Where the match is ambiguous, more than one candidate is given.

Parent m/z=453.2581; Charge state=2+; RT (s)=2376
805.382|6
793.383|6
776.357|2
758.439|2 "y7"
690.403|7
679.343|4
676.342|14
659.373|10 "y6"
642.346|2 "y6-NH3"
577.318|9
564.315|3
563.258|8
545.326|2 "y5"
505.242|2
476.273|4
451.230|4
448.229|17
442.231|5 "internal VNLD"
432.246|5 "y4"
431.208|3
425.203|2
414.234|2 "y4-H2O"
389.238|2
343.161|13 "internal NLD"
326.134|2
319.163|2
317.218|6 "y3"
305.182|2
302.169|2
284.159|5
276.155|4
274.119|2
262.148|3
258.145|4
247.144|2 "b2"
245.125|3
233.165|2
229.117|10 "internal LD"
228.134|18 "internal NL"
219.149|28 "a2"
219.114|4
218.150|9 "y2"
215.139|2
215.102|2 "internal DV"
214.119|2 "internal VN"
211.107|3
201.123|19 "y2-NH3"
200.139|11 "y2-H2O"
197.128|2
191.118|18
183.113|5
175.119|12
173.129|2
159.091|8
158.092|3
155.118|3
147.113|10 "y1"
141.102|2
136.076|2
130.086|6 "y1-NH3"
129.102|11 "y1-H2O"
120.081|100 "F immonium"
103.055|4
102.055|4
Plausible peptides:
  FVNLDVAK (prob. 99%)
Mods: none; Molecular formula: C42H68N10O12; Precursor error: -0.2 ppm; Backbone bonds with an ion: 7 of 7; Protein: NAD-dependent epimerase/dehydratase domain-containing protein (PTTT1_LOCUS6303, A0A8J9S0J9); Protein's organism: Phaeodactylum tricornutum; Precursor neutral mass: 904.502 Da; Order taken from the database: none

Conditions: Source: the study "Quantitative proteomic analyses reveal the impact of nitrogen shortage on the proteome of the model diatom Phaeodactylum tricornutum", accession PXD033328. Taxon: Phaeodactylum tricornutum. Recorded for this sample: strain: Pt1 CCMP2561; material: cells; time: 7 days. enzyme=trypsin. The fragmentation method was HCD, and the measurements were made on Q Exactive HF.